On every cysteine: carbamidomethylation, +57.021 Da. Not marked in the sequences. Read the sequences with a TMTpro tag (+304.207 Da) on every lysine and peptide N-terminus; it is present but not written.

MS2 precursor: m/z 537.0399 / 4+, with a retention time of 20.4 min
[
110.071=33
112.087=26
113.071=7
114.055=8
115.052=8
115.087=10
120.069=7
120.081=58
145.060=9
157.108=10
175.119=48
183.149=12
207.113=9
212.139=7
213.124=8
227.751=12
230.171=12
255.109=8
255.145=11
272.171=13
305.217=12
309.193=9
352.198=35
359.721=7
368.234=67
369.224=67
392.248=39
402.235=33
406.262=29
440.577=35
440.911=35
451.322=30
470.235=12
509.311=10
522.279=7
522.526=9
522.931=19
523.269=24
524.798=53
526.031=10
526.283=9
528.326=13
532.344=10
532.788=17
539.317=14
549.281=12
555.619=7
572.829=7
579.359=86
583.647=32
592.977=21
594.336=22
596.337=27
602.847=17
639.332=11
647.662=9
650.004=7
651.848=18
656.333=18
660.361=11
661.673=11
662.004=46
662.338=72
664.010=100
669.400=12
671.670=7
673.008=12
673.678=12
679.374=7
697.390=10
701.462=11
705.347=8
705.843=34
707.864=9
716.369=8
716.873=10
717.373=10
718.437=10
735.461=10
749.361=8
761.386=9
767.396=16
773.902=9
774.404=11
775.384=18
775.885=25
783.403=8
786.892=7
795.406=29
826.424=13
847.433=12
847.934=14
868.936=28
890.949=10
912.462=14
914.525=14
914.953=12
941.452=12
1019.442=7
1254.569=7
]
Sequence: SFGTEDRPTDRPIPPR (firm, 99%)
Modifications: only the fixed ones
Chemical formula: C87[13C]7H150N26[15N]2O29
Calculated mass: 2144.1299 Da
Mass error: +0.3 ppm
Explained intensity: 56%
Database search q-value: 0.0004
Source protein: Protein LSM14 homolog A (LSM14A, Q8ND56)
Residues: 43-58
Observed mass: 2144.130 Da
Identified fragments: immonium R-NH3 at 112.087, immonium F at 120.081, y1-H2O at 157.108, y1 at 175.119, y2-NH3 at 255.145, y2 at 272.171, cleaved tag at 305.217, y3-NH3 at 352.198, y6-NH3++ at 359.721, y6++ at 368.234, y3 at 369.224, b1 at 392.248, y10+++ at 402.235, y11+++ at 440.577, y11+++ isotope at 440.911, internal DRPT at 470.235, b11+++ at 522.931, b11+++ isotope at 523.269, y9++ at 524.798, prec-NH3++++ at 532.788, b2 at 539.317, b7++ at 549.281, y5 at 579.359, b13+++ at 592.977, y10-NH3++ at 594.336, b3 at 596.337, y10++ at 602.847, y11-NH3++ at 651.848, y11++ at 660.361, b4-H2O at 679.374, b4 at 697.390, b10++ at 705.843, y12-NH3++ at 716.369, y12-NH3++ isotope at 716.873, y12-NH3++ 2nd isotope at 717.373, y6-NH3 at 718.437, y6 at 735.461, b11-NH3++ at 775.384, b11-NH3++ isotope at 775.885, y14-NH3++ at 795.406, b5 at 826.424, y15-NH3++ at 868.936, b6 at 941.452

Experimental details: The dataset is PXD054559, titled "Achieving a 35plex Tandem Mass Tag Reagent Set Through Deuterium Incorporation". This sample is of Homo sapiens origin. Sample conditions: material: cells. Protein cleavage by trypsin. The experiment used HCD for fragmentation.